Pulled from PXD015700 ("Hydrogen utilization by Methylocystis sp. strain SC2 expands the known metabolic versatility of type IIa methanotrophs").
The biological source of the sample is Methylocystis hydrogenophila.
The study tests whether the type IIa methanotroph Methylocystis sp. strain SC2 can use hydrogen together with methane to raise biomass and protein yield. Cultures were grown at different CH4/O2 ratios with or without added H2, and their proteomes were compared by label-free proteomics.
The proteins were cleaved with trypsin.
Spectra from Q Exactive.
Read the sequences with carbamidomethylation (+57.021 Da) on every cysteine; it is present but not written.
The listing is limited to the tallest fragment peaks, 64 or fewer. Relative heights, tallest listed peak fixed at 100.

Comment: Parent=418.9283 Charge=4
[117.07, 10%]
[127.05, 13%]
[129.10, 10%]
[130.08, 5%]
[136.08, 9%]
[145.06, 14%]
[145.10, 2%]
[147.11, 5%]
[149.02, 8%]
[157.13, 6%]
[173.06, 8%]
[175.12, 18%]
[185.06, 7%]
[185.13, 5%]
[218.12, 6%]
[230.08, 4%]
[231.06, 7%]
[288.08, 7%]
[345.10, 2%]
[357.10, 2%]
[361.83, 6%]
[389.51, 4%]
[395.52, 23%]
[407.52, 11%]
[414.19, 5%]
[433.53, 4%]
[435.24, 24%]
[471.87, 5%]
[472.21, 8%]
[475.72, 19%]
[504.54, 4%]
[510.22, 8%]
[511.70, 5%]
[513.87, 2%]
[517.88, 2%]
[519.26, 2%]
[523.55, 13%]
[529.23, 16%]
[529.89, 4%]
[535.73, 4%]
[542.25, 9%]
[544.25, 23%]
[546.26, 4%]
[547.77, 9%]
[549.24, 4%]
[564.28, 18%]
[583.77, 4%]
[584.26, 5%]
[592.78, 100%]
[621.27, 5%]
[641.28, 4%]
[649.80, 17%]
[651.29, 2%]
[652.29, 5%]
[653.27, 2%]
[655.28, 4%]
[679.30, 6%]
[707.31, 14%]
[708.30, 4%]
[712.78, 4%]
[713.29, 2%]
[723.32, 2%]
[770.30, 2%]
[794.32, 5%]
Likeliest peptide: SGDDNPHRDDEPYR
Probability: 0.99
Mods: none
Chemical formula: C67H97N23O28
Monoisotopic mass: 1671.6873 Da
Precursor error: -1.9 ppm
Matched intensity: 70%
Cleavages seen: 11 of 13
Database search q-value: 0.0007
Source protein: Phosphoenolpyruvate carboxylase (ppc, A0ABX6EIP3)
Neutral mass: 1671.684 Da
Residues the ladder does not order: R8-D9, P12-Y13
Assignments: 117.07 a2; 127.05 b2-H2O; 136.08 imm(Y); 145.06 b2; 173.06 int. GD; 175.12 y1; 218.12 y3 2+; 230.08 int. DN; 231.06 int. DD; 288.08 int. GDD; 345.10 int. DDN; 357.10 b4-H2O; 395.52 y9 3+; 433.53 y10 3+; 435.24 y3; 471.87 y11 3+; 472.21 y11 3+ isotope; 475.72 y7 2+; 510.22 y12 3+; 529.23 y13 3+; 544.25 y8 2+; 546.26 y4-H2O; 564.28 y4; 583.77 y9-H2O 2+; 584.26 y9-NH3 2+; 592.78 y9 2+; 641.28 y10-NH3 2+; 649.80 y10 2+; 679.30 y5; 707.31 y11 2+